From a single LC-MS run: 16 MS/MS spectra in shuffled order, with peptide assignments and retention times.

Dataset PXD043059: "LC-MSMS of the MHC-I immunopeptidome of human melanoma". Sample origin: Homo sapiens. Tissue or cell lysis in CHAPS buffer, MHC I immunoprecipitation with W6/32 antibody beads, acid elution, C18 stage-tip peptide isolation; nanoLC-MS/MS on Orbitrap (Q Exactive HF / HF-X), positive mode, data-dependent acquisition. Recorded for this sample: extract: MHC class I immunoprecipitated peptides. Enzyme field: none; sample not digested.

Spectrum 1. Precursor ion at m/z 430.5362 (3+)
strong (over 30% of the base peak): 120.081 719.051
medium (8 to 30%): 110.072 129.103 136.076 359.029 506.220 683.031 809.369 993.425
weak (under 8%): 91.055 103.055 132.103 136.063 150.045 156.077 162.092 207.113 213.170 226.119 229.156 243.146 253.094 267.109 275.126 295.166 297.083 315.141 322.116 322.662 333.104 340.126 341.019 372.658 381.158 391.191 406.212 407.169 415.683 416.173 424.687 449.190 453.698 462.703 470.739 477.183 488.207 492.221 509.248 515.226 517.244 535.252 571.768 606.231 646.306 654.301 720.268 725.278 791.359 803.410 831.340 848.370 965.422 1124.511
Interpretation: FSDHHENKYL
Match probability: 0.99
Not ruled out: none close
Explained peaks: 120.081 is imm. F; 136.076 is imm. Y; 110.072 is imm. H; 295.166 is y2; 207.113 is a2; 340.126 is internal-SDH; 470.739 is y7++; 571.768 is y9++; 132.103 is y1; 1124.511 is y9-H2O; 803.410 is y6; 477.183 is internal-SDHH; 253.094 is internal-DH; 322.116 is internal-SDH-H2O; 509.248 is internal-HENK; 535.252 is internal-ENKY; 267.109 is internal-HE; 275.126 is internal-HH; 406.212 is internal-NKY; 243.146 is internal-NK
RT (min): 35.4

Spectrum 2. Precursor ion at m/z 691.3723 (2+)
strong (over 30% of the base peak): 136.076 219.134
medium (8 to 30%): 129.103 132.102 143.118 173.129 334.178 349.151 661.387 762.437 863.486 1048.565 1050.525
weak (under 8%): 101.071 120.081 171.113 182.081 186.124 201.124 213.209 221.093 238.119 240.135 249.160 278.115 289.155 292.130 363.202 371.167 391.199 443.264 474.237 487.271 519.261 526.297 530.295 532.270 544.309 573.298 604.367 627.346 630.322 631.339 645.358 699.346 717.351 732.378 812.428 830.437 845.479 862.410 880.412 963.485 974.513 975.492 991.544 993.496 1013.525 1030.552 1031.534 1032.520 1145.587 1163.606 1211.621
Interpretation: GLYGQTTGKGSISL
Match probability: 0.99
Not ruled out: none close
Explained peaks: 136.076 is imm. Y; 219.134 is y2; 1048.565 is y11; 863.486 is y9; 143.118 is a2; 762.437 is y8; 661.387 is y7; 132.102 is y1; 1050.525 is b11; 334.178 is b3; 349.151 is internal-YGQ; 1032.520 is b11-H2O; 171.113 is b2; 201.124 is y2-H2O; 974.513 is y10-NH3; 101.071 is imm. Q; 1145.587 is b12-H2O; 391.199 is b4; 1211.621 is y12; 221.093 is internal-YG; 1163.606 is b12; 186.124 is internal-GK; 1030.552 is y11-H2O; 487.271 is y10-H2O++; 604.367 is y6; 845.479 is y9-H2O; 991.544 is y10; 1031.534 is y11-NH3; 573.298 is b12-H2O++; 363.202 is a4; 519.261 is b5; 963.485 is b10
RT (min): 65.0

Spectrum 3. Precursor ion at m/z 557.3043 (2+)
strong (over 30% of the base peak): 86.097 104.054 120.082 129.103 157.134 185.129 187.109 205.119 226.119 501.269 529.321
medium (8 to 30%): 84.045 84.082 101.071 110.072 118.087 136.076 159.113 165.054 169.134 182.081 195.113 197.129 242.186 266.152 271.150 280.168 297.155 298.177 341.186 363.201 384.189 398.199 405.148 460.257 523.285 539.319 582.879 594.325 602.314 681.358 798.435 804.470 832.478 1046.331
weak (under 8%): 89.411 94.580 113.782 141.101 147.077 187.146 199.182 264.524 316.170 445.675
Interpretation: ALMPVTPQASV
Match probability: 0.99
Not ruled out: none close
Explained peaks: 86.097 is imm. L/I; 185.129 is b2; 157.134 is a2; 205.119 is y2; 104.054 is imm. M; 501.269 is y5; 187.109 is y2-H2O; 118.087 is y1; 297.155 is internal-PQA; 298.177 is internal-PVT; 84.045 is imm. Q-NH3; 594.325 is internal-PVTPQA; 101.071 is imm. Q; 798.435 is y8; 384.189 is internal-PQAS; 602.314 is y6; 280.168 is internal-PVT-H2O; 316.170 is b3
RT (min): 77.2

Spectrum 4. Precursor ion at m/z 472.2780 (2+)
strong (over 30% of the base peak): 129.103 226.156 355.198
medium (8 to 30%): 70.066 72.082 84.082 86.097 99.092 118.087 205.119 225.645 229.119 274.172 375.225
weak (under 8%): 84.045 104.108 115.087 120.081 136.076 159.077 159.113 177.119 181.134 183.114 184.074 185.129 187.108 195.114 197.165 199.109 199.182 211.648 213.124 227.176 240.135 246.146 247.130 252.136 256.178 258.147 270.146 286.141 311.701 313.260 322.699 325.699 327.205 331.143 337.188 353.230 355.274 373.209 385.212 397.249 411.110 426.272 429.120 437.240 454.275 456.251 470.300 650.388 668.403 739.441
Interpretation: KILDPTASV
Match probability: 0.99
Not ruled out: none close
Explained peaks: 70.066 is imm. P; 72.082 is imm. V; 205.119 is y2; 86.097 is imm. L/I; 84.082 is imm. K-NH3; 118.087 is y1; 470.300 is b4; 650.388 is b6-H2O; 325.699 is b6-H2O++; 258.147 is y3-H2O; 187.108 is y2-H2O; 668.403 is b6; 739.441 is b7; 456.251 is y5-H2O; 355.274 is b3
RT (min): 56.4

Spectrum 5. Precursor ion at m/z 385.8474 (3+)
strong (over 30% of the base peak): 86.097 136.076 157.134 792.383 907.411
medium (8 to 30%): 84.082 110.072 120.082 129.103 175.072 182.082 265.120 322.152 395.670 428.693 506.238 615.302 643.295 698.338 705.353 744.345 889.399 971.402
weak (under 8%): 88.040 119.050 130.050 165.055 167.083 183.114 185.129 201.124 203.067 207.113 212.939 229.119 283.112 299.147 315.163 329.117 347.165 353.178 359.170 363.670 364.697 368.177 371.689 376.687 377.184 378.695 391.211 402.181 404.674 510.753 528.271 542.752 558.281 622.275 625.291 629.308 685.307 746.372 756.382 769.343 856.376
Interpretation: AIDSFRHM(ox)Y
Match probability: 0.99
Not ruled out: none close
Explained peaks: 86.097 is imm. L/I; 157.134 is a2; 907.411 is y7-CH4SO; 136.076 is imm. Y; 792.383 is y6-CH4SO; 971.402 is y7; 120.082 is imm. F; 506.238 is internal-DSFR; 265.120 is y2-CH4SO; 110.072 is imm. H; 428.693 is y6++; 182.082 is y1; 705.353 is y5-CH4SO; 175.072 is internal-DS-CO; 185.129 is b2; 510.753 is y8-CH4SO++; 528.271 is internal-SFRH; 88.040 is imm. D; 201.124 is internal-ID-CO; 769.343 is y5; 229.119 is internal-ID; 329.117 is y2; 558.281 is y4-CH4SO; 856.376 is y6; 622.275 is y4; 391.211 is internal-SFR; 402.181 is y3-CH4SO; 542.752 is y8++; 203.067 is internal-DS
RT (min): 43.8

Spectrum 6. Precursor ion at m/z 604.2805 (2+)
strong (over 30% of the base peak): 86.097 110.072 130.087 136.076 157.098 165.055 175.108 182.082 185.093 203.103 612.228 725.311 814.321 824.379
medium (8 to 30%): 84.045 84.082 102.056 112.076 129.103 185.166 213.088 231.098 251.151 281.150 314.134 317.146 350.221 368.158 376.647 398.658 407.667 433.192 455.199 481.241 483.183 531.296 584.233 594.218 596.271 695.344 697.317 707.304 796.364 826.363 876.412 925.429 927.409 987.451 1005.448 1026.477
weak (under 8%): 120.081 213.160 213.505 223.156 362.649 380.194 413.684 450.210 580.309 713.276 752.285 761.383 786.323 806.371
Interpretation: TTEDTEHLVY
Match probability: 0.99
Not ruled out: none close
Explained peaks: 175.108 is a2; 203.103 is b2; 182.082 is y1; 185.093 is b2-H2O; 86.097 is imm. L/I; 136.076 is imm. Y; 814.321 is b7; 110.072 is imm. H; 927.409 is b8; 407.667 is b7++; 398.658 is b7-H2O++; 1005.448 is y8; 251.151 is internal-HL; 483.183 is internal-DTEH; 84.045 is imm. E-H2O; 314.134 is b3-H2O; 102.056 is imm. E; 876.412 is y7; 531.296 is y4; 455.199 is b8-H2O++; 231.098 is internal-TE; 281.150 is y2; 481.241 is internal-TEHL; 350.221 is internal-HLV; 185.166 is internal-LV-CO; 368.158 is internal-TEH; 213.088 is internal-TE-H2O; 1026.477 is b9; 987.451 is y8-H2O; 761.383 is y6; 380.194 is internal-EHL; 213.160 is internal-LV; 223.156 is internal-HL-CO
RT (min): 53.1

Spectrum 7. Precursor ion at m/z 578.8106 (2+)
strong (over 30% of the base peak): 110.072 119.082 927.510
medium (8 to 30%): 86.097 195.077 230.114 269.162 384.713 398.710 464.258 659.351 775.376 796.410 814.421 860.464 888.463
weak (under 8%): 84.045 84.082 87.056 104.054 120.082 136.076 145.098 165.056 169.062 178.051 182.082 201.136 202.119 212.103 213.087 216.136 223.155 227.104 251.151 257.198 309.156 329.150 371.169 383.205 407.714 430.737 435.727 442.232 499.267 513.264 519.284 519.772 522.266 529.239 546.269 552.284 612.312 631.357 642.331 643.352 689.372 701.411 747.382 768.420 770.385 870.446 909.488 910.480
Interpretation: TQPERYIHL
Match probability: 0.99
Not ruled out: none close
Explained peaks: 927.510 is y7; 110.072 is imm. H; 230.114 is b2; 464.258 is y7++; 888.463 is b7; 269.162 is y2; 860.464 is a7; 796.410 is internal-PERYIH; 86.097 is imm. L/I; 775.376 is b6; 659.351 is internal-PERYI; 136.076 is imm. Y; 910.480 is y7-NH3; 212.103 is b2-H2O; 251.151 is y2-H2O; 513.264 is b8++; 435.727 is b7-H2O++; 519.284 is y8-H2O++; 309.156 is b3-H2O; 202.119 is a2; 701.411 is y5; 870.446 is b7-H2O; 84.045 is imm. E-H2O; 747.382 is a6; 546.269 is internal-PERY; 383.205 is internal-PER; 612.312 is b5; 227.104 is internal-PE; 519.772 is y8-NH3++; 213.087 is b2-NH3
RT (min): 54.2

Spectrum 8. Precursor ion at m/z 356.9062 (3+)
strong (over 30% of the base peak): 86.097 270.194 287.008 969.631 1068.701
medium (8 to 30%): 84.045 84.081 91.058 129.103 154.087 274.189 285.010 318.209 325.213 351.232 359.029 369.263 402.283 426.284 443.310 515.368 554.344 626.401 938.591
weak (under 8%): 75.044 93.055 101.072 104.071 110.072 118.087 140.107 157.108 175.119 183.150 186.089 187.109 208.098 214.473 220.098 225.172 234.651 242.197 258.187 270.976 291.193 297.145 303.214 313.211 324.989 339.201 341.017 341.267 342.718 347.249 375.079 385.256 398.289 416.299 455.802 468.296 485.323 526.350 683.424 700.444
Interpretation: RLVGQLKRV
Match probability: 0.99
Not ruled out: none close
Explained peaks: 1068.701 is parent; 86.097 is imm. L/I; 270.194 is b2; 402.283 is y3; 426.284 is b4; 515.368 is y4; 84.045 is imm. Q-NH3; 554.344 is b5; 325.213 is b6-H2O++; 351.232 is parent-NH3+++; 369.263 is b3; 626.401 is y5-NH3; 84.081 is imm. K-NH3; 274.189 is y2; 101.072 is imm. Q; 341.267 is a3; 526.350 is a5; 683.424 is y6-NH3; 242.197 is a2; 700.444 is y6; 385.256 is y3-NH3; 398.289 is a4; 258.187 is y4++; 118.087 is y1
RT (min): 35.5

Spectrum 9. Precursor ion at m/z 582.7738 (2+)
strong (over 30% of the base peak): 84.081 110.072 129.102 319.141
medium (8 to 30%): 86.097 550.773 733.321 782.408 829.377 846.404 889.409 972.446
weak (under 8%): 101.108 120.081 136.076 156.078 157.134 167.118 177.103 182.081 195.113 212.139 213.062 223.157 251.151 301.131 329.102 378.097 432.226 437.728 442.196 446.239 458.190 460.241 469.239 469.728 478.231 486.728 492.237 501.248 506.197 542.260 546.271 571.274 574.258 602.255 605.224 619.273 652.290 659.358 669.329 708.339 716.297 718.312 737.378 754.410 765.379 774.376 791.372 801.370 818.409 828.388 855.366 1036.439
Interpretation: KM(ox)DDLNLHY
Match probability: 0.99
Not ruled out: none close
Explained peaks: 110.072 is imm. H; 84.081 is imm. K-NH3; 319.141 is y2; 846.404 is b7; 86.097 is imm. L/I; 782.408 is b7-CH4SO; 550.773 is parent-CH4SO++; 972.446 is y8-CH4SO; 889.409 is y7; 733.321 is b6; 829.377 is b7-NH3; 136.076 is imm. Y; 212.139 is b2-CH4SO; 716.297 is b6-NH3; 301.131 is b5-H2O++; 492.237 is b8++; 1036.439 is y8; 432.226 is y3; 818.409 is a7; 774.376 is y6; 659.358 is y5; 574.258 is parent-NH3++; 619.273 is b5; 251.151 is internal-LH; 101.108 is a1; 506.197 is b4; 182.081 is y1; 442.196 is b4-CH4SO; 546.271 is y4; 223.157 is internal-LH-CO; 828.388 is b7-H2O; 458.190 is internal-DDLN; 378.097 is internal-M(ox)DD; 602.255 is b5-NH3
RT (min): 50.5

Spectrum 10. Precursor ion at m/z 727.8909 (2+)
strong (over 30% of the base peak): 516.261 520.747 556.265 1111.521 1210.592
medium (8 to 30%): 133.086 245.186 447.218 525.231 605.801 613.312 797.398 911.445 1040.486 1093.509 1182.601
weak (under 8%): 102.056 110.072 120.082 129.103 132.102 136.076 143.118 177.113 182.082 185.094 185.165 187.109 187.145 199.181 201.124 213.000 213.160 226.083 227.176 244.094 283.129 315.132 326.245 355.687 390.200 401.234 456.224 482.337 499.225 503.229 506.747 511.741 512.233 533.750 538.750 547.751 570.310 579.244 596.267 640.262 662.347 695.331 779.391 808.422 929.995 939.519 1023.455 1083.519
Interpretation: RLMDPPSNEAVLL
Match probability: 0.99
Not ruled out: none close
Explained peaks: 516.261 is b4; 520.747 is b9++; 1111.521 is b10; 1210.592 is b11; 556.265 is b10++; 245.186 is y2; 1182.601 is a11; 1040.486 is b9; 605.801 is b11++; 613.312 is b5; 911.445 is b8; 1093.509 is b10-H2O; 797.398 is b7; 525.231 is internal-PPSNE; 447.218 is b8-H2O++; 662.347 is b12++; 596.267 is internal-PPSNEA; 401.234 is b3; 244.094 is internal-NE; 102.056 is imm. E; 185.165 is internal-VL-CO; 213.160 is internal-VL; 511.741 is b9-H2O++; 355.687 is b6++; 512.233 is b9-NH3++; 456.224 is b8++; 227.176 is y2-H2O; 779.391 is b7-H2O; 1023.455 is b9-NH3; 132.102 is y1; 939.519 is y9; 315.132 is internal-NEA; 326.245 is y3-H2O; 226.083 is internal-NE-H2O; 390.200 is b7-H2O++; 547.751 is b10-NH3++; 185.094 is internal-PS
RT (min): 79.0

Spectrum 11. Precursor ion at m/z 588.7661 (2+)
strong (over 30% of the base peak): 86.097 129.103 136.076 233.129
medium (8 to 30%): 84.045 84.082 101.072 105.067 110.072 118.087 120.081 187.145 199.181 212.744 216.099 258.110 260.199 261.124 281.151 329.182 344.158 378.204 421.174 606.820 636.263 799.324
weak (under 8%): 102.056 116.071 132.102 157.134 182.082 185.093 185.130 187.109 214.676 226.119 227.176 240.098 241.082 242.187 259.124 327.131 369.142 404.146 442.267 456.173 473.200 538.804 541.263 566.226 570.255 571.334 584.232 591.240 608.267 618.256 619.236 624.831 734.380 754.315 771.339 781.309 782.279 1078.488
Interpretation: SQQEYYPYV
Match probability: 0.99
Not ruled out: none close
Explained peaks: 136.076 is imm. Y; 378.204 is y3; 216.099 is b2; 281.151 is y2; 118.087 is y1; 636.263 is b5; 101.072 is imm. Q; 421.174 is internal-QEY; 799.324 is b6; 84.045 is imm. E-H2O; 344.158 is b3; 473.200 is b4; 541.263 is y4; 781.309 is b6-H2O; 618.256 is b5-H2O; 608.267 is a5; 327.131 is b3-NH3; 102.056 is imm. E; 619.236 is b5-NH3; 456.173 is b4-NH3
RT (min): 69.5

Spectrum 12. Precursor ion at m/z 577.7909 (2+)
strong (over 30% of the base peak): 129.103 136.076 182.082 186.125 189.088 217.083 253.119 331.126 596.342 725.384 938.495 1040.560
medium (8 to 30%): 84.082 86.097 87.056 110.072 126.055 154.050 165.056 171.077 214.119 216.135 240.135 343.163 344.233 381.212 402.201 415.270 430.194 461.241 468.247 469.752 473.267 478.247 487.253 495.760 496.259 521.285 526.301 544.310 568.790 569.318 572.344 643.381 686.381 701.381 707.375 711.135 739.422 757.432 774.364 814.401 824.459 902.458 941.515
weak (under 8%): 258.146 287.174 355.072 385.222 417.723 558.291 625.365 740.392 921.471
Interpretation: SENVEKSKAY
Match probability: 0.99
Not ruled out: none close
Explained peaks: 189.088 is a2; 217.083 is b2; 182.082 is y1; 331.126 is b3; 725.384 is y6; 938.495 is y8; 596.342 is y5; 186.125 is internal-NV-CO; 136.076 is imm. Y; 253.119 is y2; 469.752 is y8++; 87.056 is imm. N; 84.082 is imm. K-NH3; 824.459 is y7; 468.247 is y4; 487.253 is b9++; 216.135 is internal-KS; 240.135 is internal-EK-H2O; 430.194 is b4; 214.119 is internal-NV; 568.790 is parent-H2O++; 402.201 is a4; 478.247 is b9-H2O++; 381.212 is y3; 344.233 is internal-KSK; 707.375 is y6-H2O; 902.458 is b8; 774.364 is b7; 343.163 is internal-ENV; 461.241 is y8-NH3++; 415.270 is internal-KSKA; 258.146 is internal-EK; 287.174 is internal-SKA; 921.471 is y8-NH3
RT (min): 36.8

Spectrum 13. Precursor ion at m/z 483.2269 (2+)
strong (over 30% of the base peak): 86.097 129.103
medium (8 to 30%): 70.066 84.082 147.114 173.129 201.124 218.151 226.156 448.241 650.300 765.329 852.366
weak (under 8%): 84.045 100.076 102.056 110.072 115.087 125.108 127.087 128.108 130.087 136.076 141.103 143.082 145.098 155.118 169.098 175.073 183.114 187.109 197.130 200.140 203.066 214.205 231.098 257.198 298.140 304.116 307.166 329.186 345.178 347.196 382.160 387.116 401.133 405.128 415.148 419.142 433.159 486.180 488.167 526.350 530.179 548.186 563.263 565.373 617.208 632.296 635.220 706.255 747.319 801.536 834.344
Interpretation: LSDSDTEAK
Match probability: 0.99
Not ruled out: none close
Explained peaks: 86.097 is imm. L/I; 129.103 is y1-H2O; 84.082 is imm. K-NH3; 173.129 is a2; 765.329 is y7; 201.124 is b2; 650.300 is y6; 218.151 is y2; 852.366 is y8; 448.241 is y4; 147.114 is y1; 563.263 is y5; 203.066 is internal-SD; 200.140 is y2-H2O; 347.196 is y3; 329.186 is y3-H2O; 183.114 is b2-H2O; 84.045 is imm. E-H2O; 405.128 is internal-SDSD; 175.073 is internal-SD-CO; 433.159 is internal-SDTE; 298.140 is b3-H2O; 419.142 is internal-DSDT; 231.098 is internal-TE; 130.087 is y1-NH3; 102.056 is imm. E; 747.319 is y7-H2O; 304.116 is internal-SDT; 632.296 is y6-H2O; 834.344 is y8-H2O
RT (min): 20.5

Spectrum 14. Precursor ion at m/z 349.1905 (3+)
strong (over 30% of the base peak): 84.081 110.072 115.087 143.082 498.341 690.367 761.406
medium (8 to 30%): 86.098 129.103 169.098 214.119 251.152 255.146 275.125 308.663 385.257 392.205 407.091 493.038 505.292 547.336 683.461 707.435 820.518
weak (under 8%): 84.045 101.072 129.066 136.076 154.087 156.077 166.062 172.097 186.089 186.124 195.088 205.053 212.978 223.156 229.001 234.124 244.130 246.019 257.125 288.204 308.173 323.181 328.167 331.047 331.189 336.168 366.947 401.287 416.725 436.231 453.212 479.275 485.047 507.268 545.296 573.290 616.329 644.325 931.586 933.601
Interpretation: AAAAAGQIHHV
Match probability: 0.99
Not ruled out: none close
Explained peaks: 115.087 is a2; 143.082 is b2; 761.406 is y7; 690.367 is y6; 110.072 is imm. H; 255.146 is y2; 392.205 is y3; 251.152 is internal-IH; 214.119 is b3; 86.098 is imm. L/I; 505.292 is y4; 275.125 is internal-HH; 308.663 is y5-NH3++; 416.725 is y8++; 101.072 is imm. Q; 84.045 is imm. Q-NH3; 616.329 is y5-NH3; 129.066 is internal-AG; 223.156 is internal-IH-CO; 186.089 is internal-GQ; 186.124 is a3; 257.125 is internal-AGQ; 436.231 is internal-GQIH
RT (min): 28.6

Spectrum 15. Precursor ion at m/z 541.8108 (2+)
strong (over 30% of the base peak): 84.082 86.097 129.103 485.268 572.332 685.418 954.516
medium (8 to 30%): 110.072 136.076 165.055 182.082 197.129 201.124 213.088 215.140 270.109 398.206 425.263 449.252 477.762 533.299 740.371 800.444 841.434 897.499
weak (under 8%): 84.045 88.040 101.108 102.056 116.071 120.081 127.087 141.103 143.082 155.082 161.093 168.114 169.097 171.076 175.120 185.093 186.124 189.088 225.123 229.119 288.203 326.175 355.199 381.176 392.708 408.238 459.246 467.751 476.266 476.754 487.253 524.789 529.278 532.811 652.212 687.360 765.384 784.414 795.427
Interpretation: KGPDIFHRL
Match probability: 0.99
Not ruled out: none close
Explained peaks: 84.082 is imm. K-NH3; 685.418 is y5; 572.332 is y4; 954.516 is y8; 86.097 is imm. L/I; 449.252 is y7++; 897.499 is y7; 800.444 is y6; 477.762 is y8++; 425.263 is y3; 213.088 is internal-PD; 533.299 is parent-NH3++; 201.124 is internal-DI-CO; 270.109 is internal-GPD; 398.206 is b4; 110.072 is imm. H; 186.124 is b2; 101.108 is a1; 229.119 is internal-DI; 288.203 is y2; 120.081 is imm. F; 88.040 is imm. D; 476.266 is b8++; 185.093 is internal-PD-CO; 532.811 is parent-H2O++; 127.087 is internal-GP-CO; 169.097 is b2-NH3; 467.751 is b8-NH3++; 155.082 is internal-GP; 381.176 is b4-NH3; 168.114 is b2-H2O; 408.238 is y3-NH3
RT (min): 54.2

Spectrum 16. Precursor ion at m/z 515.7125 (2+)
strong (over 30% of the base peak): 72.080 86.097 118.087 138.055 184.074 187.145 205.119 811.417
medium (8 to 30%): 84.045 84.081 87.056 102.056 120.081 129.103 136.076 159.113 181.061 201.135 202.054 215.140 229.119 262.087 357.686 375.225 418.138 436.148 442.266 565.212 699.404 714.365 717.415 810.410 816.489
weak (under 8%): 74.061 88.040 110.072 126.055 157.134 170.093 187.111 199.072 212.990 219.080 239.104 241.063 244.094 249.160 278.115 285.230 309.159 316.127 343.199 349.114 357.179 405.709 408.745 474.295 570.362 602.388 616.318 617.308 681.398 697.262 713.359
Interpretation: NM(ox)SSFNESV
Match probability: 0.99
Not ruled out: none close
Explained peaks: 72.080 is imm. V; 118.087 is y1; 205.119 is y2; 262.087 is b2; 102.056 is imm. E; 120.081 is imm. F; 84.045 is imm. E-H2O; 418.138 is b4-H2O; 565.212 is b5-H2O; 87.056 is a1; 436.148 is b4; 697.262 is b6; 187.111 is y2-H2O; 349.114 is b3
Probable second peptide in the scan: TIVDKVKEV, charge 2, m/z 515.81; its peaks: 215.140 is b2; 375.225 is y3; 474.295 is y4; 602.388 is y5; 717.415 is y6; 816.489 is y7
RT (min): 48.7